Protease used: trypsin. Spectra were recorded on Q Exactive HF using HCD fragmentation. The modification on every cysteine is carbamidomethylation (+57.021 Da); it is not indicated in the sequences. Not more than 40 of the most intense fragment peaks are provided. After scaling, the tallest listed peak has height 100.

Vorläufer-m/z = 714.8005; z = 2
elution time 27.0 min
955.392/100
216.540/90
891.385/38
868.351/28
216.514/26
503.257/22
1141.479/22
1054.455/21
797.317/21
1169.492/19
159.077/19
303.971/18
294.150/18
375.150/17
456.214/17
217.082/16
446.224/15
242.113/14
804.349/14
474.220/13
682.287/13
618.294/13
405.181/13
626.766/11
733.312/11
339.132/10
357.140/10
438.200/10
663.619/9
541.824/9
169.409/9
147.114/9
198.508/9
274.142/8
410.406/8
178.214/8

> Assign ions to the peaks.
147.114 (y(1)+), 294.150 (y(2)+), 682.287 (y(5)+), 797.317 (y(6)+), 868.351 (y(7)+), 955.392 (y(8)+), 1054.455 (y(9)+), 1169.492 (y(10)+), 159.077 (b(2)+), 375.150 (b(4)+), 474.220 (b(5)+), 405.181 (y(3)-H2O+), 618.294 (y(5)-CH4SO+), 891.385 (y(8)-CH4SO+), 626.766 (y(11)-H2O++), 242.113 (b(3)-H2O+), 357.140 (b(4)-H2O+), 456.214 (b(5)-H2O+), 446.224 (a(5)+), 217.082 (int(TD))

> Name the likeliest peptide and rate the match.
GTTDVSADMQEM[Oxidation]K
ID confidence: 98%

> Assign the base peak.
The annotation at m/z 955.392 is y(8)+, which stands for the last 8 residues (SADMQEMK), charge 1+.

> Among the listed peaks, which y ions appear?
y1, y2, y5, y6, y7, y8, y9 and y10.

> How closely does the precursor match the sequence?
From the calculated m/z, 714.8027, an error of -3.1 ppm follows.

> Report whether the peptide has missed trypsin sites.
Zero.